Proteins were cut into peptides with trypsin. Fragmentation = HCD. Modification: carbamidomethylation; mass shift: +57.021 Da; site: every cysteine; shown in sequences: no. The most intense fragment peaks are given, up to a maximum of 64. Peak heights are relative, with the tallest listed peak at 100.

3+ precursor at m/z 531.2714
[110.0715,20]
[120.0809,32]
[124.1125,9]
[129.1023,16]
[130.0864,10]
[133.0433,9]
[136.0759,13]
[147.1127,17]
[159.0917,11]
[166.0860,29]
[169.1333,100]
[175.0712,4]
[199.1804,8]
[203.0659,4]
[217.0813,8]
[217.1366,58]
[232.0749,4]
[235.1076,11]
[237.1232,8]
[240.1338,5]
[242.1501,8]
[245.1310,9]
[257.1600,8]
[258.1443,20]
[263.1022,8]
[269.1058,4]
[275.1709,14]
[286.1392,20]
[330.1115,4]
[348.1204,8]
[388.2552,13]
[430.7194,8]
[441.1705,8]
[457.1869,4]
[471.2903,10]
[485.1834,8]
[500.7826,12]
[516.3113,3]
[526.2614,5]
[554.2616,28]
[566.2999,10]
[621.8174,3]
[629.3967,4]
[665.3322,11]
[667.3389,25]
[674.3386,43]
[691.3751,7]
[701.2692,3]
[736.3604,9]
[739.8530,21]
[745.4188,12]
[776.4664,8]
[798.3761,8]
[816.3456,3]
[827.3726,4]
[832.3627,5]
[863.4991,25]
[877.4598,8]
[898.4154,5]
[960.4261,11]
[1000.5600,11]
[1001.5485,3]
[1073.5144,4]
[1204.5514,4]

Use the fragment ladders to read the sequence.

Neutral precursor mass: 1590.792 Da, from m/z 531.2714 at charge 3+.

The y ladder begins at 19.018 (water plus a proton) and is read from the C-terminus:
y1 147.1127: +128.0949 = K
y2 275.1709: +128.0582 = Q
y3 388.2552: +113.0843 = L/I
y4 516.3113: +128.0561 = Q
y5 629.3967: +113.0854 = L/I
y6 776.4664: +147.0697 = F
y7 863.4991: +87.0327 = S
y8 1000.5600: +137.0609 = H
Remaining mass between the last y ion and MH+: 591.24 = a gap, left open

b series, read from the N-terminus, starting from a proton (1.007):
b2 245.1310: +244.1237 = a mass that would fit F + P, or L/I + M
b? 816.3456: +571.2146 = a gap, left open
b? 1204.5514: +388.2058 = a gap, left open
Delta (MH+ - H2O - last b): 369.24 = a gap, left open

Given the precursor mass, the b ion at 245.1310 and the y ion at 1000.5600 break bonds that are 347.12 apart: a gap, left open

These singly charged ions give only part of the sequence: (244.1237 Da)(347.12 Da)HSFLQLQK. I and L are not distinguished.

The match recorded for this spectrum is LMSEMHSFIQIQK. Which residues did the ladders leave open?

244.1237 Da is LM, whose residues add up to 244.125.
347.12 Da is SEM, whose residues add up to 347.115.
Calculated mass 1590.790 Da; observed 1590.792 Da.

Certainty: confident, 99%
Ions assigned: 147.1127 is y1; 275.1709 is y2; 388.2552 is y3; 516.3113 is y4; 629.3967 is y5; 776.4664 is y6; 863.4991 is y7; 1000.5600 is y8; 500.7826 is y8++; 566.2999 is y9++; 674.3386 is y11++; 739.8530 is y12++; 245.1310 is b2; 816.3456 is b7; 1204.5514 is b10; 129.1023 is y1-H2O; 130.0864 is y1-NH3; 257.1600 is y2-H2O; 258.1443 is y2-NH3; 621.8174 is y10-H2O++; 665.3322 is y11-H2O++; 217.1366 is a2; 217.0813 is SE internal; 235.1076 is SF internal; 242.1501 is IQ internal; 269.1058 is MH internal; 330.1115 is MSE-H2O internal; 348.1204 is MSE internal; 485.1834 is SEMH internal; 110.0715 is H immonium; 120.0809 is F immonium